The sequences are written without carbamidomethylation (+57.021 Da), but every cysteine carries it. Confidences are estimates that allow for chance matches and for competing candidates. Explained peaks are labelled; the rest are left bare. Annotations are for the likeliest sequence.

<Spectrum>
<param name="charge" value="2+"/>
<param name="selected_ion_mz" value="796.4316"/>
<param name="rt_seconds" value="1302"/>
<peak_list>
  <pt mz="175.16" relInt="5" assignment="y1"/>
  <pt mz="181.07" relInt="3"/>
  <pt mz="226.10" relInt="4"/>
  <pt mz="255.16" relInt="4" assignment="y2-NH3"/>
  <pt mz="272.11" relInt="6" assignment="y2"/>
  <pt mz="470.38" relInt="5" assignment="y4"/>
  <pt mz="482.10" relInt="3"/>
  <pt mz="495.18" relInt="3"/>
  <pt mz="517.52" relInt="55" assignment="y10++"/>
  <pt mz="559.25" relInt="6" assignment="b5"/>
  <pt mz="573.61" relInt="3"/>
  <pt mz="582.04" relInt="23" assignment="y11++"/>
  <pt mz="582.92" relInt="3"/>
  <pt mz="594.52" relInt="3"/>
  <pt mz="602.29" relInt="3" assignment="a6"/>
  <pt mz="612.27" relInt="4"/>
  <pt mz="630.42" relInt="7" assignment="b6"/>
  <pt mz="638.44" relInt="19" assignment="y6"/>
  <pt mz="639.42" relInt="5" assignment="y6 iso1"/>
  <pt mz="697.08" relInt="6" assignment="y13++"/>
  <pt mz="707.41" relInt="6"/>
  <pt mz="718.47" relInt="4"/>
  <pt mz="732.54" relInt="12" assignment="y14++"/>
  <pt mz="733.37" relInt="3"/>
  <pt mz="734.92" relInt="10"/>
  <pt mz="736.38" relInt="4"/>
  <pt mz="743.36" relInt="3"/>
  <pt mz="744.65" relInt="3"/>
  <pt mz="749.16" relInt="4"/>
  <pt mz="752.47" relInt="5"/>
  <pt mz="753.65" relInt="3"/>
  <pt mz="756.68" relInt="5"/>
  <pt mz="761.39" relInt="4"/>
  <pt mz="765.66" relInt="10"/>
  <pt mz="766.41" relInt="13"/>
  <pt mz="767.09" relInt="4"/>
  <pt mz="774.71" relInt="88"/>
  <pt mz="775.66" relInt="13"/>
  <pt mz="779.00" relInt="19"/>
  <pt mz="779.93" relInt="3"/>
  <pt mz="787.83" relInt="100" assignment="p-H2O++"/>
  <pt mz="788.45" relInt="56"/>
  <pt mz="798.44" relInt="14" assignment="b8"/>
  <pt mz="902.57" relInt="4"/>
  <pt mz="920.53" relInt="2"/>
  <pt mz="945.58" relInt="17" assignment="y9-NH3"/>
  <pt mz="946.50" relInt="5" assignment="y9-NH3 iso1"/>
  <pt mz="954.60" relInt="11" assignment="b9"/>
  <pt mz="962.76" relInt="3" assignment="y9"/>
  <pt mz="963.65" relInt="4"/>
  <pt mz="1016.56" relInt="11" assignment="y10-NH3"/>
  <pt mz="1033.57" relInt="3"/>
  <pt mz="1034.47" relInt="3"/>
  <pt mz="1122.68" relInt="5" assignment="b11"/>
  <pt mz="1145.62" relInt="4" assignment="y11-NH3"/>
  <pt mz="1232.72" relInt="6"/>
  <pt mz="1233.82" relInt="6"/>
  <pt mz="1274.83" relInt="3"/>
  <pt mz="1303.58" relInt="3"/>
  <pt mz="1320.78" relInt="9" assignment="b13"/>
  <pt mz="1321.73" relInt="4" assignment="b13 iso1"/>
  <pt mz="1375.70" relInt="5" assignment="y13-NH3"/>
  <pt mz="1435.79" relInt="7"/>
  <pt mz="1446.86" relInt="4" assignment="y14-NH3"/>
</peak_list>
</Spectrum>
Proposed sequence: KATEEAPARPAPTPR (99%)
Error: +0.5 ppm; Share of listed intensity explained: 52%; Cleavages seen: 10 of 14; Precursor neutral mass: 1590.849 Da; Residues the ladder does not order: T3-E4, P7-A8, P10-A11, P12-T13

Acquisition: Sample details: organism: enrichment culture (Acetobacterium wieringae and Comamonas sp.); material: cells; medium: H2/bicarbonate minimal medium; treatment: isoprene; time: 10 days. Protease for the digest: trypsin. Acquired on Orbitrap Fusion Lumos with HCD. Fragment tolerance: 0.5 m/z.